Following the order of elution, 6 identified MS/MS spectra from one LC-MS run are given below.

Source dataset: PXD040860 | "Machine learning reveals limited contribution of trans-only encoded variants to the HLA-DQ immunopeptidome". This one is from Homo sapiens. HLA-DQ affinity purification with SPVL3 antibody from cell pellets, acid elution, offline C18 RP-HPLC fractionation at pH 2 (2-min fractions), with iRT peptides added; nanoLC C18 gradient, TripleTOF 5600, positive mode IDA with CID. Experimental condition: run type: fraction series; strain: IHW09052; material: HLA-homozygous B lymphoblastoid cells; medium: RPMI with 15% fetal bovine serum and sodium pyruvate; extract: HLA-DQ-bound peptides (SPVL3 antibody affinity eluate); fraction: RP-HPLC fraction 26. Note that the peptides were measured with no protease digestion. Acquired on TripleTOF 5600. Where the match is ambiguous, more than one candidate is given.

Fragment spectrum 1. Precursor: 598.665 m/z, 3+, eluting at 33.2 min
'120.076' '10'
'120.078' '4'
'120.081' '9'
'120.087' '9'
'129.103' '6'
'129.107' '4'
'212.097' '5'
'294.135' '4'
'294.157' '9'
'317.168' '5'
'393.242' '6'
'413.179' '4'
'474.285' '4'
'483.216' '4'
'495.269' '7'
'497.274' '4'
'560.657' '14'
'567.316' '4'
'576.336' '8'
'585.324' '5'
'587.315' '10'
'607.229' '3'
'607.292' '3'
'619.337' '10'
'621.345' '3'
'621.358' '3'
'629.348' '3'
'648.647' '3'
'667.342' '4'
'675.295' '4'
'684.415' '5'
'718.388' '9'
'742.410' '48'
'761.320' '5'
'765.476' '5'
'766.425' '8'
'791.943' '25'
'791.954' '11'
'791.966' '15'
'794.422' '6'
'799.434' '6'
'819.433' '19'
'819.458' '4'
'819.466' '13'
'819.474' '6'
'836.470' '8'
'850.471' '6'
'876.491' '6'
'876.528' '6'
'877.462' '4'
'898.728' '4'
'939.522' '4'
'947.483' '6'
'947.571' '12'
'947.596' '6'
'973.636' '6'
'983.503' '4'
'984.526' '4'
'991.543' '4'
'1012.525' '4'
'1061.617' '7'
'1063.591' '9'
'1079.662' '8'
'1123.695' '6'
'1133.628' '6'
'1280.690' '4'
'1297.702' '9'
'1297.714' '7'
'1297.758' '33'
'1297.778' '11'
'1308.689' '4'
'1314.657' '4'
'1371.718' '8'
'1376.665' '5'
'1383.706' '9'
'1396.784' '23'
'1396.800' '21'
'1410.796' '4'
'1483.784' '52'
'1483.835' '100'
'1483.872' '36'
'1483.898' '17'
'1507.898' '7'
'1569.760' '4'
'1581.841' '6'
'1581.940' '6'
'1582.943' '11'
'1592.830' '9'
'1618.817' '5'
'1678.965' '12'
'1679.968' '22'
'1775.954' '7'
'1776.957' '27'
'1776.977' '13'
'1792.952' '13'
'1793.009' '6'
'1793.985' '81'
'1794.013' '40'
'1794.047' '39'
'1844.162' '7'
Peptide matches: {"NPVSVFWKTVSRRFA": "90%"}
Assigned peaks:
120.081: imm(F)
212.097: b2
474.285: y8-17^2+
495.269: y12^3+
497.274: b5
560.657: y14^3+
567.316: y9-17^2+
619.337: y5-17
718.388: y6-17
742.410: y12^2+
791.943: y13^2+
819.458: y7-17
836.470: y7
1133.628: y9-17
1280.690: y10-17
1297.714: y10
1396.784: y11
1483.835: y12
1679.968: y14
1793.985: prec

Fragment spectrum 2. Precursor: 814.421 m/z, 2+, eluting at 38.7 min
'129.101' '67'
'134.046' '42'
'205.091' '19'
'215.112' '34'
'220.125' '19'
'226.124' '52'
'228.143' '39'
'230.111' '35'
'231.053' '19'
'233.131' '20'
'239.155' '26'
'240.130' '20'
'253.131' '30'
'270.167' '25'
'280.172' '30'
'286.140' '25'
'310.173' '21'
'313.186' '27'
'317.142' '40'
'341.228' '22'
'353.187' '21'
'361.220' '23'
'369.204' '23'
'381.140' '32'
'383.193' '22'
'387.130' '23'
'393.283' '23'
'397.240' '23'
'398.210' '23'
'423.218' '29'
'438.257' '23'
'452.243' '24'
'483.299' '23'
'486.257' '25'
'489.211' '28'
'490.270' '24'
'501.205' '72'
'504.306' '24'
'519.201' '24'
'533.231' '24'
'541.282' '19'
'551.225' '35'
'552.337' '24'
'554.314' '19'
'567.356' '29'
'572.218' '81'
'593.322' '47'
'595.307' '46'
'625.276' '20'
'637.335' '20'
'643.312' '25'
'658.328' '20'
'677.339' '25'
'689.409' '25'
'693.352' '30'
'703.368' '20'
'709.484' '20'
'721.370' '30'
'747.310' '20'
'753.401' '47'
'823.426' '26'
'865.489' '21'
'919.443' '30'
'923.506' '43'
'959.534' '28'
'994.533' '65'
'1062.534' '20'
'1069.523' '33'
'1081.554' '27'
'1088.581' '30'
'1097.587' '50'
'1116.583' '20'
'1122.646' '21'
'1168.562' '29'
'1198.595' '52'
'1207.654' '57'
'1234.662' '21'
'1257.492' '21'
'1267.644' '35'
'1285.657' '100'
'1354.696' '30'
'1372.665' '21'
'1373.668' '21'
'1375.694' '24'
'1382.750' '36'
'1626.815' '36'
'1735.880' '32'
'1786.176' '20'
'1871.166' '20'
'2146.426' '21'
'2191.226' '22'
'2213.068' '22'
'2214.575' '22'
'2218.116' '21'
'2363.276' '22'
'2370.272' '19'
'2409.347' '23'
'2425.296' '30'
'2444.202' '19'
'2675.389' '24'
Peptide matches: {"AASLSTCAGLRGFFQV": "99%"}
Assigned peaks:
230.111: b3
643.312: y12^2+
753.401: y6
923.506: y8
994.533: y9
1088.581: b12
1097.587: y10
1198.595: y11
1267.644: y12-18
1285.657: y12

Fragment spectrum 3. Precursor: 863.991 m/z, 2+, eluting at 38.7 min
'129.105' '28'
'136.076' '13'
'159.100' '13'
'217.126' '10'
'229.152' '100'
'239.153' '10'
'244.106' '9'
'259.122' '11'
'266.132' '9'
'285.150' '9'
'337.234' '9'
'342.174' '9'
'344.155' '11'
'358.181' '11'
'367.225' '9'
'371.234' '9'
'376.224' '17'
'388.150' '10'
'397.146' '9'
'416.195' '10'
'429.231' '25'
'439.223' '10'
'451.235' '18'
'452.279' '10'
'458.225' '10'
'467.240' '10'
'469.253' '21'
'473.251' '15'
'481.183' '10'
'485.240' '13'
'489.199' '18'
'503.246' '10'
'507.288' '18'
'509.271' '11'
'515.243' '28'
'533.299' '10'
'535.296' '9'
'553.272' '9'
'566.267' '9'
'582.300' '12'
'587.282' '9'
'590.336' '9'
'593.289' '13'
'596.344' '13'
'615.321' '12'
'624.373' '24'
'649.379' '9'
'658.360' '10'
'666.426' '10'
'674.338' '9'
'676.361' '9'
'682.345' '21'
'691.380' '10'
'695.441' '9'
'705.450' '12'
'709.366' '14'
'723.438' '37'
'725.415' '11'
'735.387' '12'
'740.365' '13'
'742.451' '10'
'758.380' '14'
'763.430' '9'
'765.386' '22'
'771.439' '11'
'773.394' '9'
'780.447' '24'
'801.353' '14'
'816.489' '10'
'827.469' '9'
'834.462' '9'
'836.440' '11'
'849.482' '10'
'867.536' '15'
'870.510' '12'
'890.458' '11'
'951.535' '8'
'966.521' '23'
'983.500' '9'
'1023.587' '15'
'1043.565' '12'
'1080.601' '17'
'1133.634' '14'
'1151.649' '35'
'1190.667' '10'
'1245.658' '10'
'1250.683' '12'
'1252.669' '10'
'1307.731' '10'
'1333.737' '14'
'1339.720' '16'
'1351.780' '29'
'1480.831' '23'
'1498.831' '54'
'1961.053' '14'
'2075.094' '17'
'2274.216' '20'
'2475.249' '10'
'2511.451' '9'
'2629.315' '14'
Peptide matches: {"GPVKELVGSVGGAVTFPL": "99%"}
Assigned peaks:
229.152: y2
371.234: int KEL
376.224: y3
624.373: b6
666.426: int PVKELV
676.361: b15^2+
695.441: a7
705.450: b7-18
723.438: b7
763.430: b8-17
780.447: b8
849.482: b9-18
1023.587: b11
1080.601: b12
1133.634: b13-18
1151.649: b13
1250.683: b14
1333.737: b15-18
1351.780: b15
1480.831: b16-18
1498.831: b16

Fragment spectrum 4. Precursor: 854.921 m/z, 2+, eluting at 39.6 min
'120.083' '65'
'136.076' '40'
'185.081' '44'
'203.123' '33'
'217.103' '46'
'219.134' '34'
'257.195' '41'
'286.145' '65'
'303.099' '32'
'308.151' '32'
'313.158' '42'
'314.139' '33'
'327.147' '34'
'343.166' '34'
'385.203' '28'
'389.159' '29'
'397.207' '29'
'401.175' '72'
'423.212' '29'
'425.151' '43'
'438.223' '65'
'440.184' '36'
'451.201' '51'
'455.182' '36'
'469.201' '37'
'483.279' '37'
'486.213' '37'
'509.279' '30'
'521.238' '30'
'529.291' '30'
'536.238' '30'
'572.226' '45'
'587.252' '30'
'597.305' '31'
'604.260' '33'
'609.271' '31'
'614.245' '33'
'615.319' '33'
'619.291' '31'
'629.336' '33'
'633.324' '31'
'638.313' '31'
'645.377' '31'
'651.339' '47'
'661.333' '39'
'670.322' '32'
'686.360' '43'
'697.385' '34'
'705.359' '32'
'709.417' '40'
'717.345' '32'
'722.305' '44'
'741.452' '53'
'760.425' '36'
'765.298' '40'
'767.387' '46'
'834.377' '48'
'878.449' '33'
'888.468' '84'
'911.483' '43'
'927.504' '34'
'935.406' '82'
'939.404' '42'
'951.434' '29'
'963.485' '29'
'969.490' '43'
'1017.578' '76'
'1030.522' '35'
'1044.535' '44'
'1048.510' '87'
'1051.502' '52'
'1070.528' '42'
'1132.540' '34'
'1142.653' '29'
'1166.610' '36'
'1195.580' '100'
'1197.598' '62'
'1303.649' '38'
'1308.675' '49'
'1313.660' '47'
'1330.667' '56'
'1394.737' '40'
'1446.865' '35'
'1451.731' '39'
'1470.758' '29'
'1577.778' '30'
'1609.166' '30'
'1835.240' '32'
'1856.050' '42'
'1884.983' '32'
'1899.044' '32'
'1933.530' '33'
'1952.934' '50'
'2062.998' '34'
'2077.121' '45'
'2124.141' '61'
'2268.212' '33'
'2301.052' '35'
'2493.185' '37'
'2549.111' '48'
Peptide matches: {"PDTSLFINVCRDIDT": "99%"}
Assigned peaks:
120.083: imm(F)
286.145: a3
314.139: b3
401.175: b4
615.319: b11-17^2+
619.291: y5
633.324: a6
661.333: b6
722.305: y6
888.468: b8
935.406: y8
969.490: b9-18
1030.522: y9-18
1048.510: y9
1195.580: y10
1308.675: y11

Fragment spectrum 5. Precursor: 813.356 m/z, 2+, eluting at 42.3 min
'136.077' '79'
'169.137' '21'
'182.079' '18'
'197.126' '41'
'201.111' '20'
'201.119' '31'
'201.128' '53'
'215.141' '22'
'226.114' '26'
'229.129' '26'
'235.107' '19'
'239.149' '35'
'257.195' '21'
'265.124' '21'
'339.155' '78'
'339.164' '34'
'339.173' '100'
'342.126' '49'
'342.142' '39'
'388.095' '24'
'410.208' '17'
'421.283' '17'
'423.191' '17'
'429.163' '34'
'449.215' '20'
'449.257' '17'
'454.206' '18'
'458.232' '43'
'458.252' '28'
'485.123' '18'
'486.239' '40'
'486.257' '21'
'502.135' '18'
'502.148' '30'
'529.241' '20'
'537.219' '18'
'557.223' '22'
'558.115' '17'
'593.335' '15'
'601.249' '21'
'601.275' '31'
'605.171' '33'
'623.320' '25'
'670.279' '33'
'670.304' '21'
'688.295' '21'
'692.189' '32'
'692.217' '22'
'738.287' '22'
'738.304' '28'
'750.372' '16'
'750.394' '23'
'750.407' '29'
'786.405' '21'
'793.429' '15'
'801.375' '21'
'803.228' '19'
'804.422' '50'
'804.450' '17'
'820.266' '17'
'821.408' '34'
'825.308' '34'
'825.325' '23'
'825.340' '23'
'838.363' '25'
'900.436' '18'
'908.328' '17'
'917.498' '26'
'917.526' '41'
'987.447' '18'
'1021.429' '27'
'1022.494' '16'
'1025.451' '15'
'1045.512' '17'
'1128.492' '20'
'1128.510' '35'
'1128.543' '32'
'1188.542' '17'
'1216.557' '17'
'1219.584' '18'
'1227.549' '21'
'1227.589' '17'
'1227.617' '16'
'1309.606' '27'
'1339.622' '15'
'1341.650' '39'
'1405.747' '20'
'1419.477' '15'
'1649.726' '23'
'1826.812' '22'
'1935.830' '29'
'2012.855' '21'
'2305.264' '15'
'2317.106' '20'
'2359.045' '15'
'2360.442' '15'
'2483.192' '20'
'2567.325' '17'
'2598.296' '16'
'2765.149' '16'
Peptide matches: {"[Gln->pyro-Glu]-QLNFDSISPEDAGSY": "90%"}
Assigned peaks:
136.077: imm(Y)
182.079: y1
197.126: a2
339.164: b3
458.232: a4
486.239: b4
601.249: b5
670.279: b6-18
688.295: b6
738.287: y7
801.375: b7
825.325: y8
1025.451: y10
1339.622: b13-18

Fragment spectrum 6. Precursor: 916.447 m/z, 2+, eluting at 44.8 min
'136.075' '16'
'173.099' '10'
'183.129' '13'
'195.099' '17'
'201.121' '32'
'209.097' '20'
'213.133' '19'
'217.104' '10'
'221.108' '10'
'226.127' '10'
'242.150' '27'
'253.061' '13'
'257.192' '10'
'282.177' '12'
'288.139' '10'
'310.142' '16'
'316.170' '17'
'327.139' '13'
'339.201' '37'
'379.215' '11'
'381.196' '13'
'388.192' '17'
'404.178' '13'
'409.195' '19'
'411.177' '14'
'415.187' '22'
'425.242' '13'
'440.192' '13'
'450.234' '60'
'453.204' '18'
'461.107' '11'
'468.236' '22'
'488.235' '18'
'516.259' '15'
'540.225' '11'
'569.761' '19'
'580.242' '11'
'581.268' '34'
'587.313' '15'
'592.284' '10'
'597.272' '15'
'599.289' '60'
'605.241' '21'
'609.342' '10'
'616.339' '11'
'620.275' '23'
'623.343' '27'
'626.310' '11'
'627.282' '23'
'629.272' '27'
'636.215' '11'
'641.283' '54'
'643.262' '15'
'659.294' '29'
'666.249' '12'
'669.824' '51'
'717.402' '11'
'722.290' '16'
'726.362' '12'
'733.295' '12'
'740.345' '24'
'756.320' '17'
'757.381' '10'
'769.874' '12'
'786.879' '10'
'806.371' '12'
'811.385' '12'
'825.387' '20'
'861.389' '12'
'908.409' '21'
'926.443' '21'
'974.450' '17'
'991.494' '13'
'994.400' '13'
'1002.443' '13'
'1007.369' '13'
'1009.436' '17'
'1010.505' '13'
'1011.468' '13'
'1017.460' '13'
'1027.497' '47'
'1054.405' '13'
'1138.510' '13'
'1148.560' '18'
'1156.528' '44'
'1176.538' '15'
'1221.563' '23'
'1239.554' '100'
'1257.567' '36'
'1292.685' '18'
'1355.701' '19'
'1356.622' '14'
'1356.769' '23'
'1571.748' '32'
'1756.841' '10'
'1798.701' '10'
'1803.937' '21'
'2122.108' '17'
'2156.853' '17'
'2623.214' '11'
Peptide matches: {"EPIQMPETTETVLCALG": "99%"}
Assigned peaks:
209.097: b2-18
242.150: y3-18
288.139: int LCA
316.170: int VLC
339.201: int PIQ
450.234: b4-18
468.236: b4
581.268: b5-18
599.289: b5
659.294: int PETTET
825.387: b7
908.409: b8-18
926.443: b8
1009.436: b9-18
1027.497: b9
1138.510: b10-18
1156.528: b10
1239.554: b11-18
1257.567: b11
1356.622: b12
1756.841: b16